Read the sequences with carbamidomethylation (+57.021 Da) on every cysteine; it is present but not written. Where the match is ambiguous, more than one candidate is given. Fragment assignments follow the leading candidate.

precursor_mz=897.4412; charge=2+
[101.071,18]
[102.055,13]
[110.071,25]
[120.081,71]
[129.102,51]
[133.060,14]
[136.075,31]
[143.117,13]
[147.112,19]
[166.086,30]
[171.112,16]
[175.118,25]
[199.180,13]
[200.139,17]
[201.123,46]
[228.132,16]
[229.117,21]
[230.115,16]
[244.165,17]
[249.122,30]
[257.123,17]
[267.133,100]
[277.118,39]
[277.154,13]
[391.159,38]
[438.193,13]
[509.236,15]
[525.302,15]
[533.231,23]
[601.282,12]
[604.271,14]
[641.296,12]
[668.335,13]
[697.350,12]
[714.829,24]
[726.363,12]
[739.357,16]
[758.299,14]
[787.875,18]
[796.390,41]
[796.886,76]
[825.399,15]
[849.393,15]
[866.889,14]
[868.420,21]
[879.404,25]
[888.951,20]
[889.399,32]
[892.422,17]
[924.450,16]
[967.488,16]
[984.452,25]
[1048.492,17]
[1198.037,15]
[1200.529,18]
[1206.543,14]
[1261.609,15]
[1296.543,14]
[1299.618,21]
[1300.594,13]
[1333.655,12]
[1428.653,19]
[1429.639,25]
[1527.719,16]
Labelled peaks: 102.055 E immonium, 120.081 F immonium, 166.086 y1, 249.122 a2, 257.123 NAA internal, 267.133 y2, 277.118 b2, 391.159 b3, 533.231 b5, 604.271 b6, 714.829 b14^2, 758.299 b8-NH3, 1261.609 y12, 1299.618 b13, 1428.653 b14, 1527.719 b15
Likeliest peptide: FENAAAGNKPEAVEVTF (99%)
Modifications: none | Formula: C80H120N20O27 | Mass error: +2.6 ppm | Bond coverage: 8 of 16 | Protein: Actin-related protein 2/3 complex subunit 2 (ARPC2, O15144) | Measured neutral mass: 1792.868 Da

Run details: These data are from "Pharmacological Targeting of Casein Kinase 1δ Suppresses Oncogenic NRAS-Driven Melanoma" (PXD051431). The biological source of the sample is Homo sapiens. The sample was digested using trypsin. Spectra were recorded on Q Exactive using HCD fragmentation.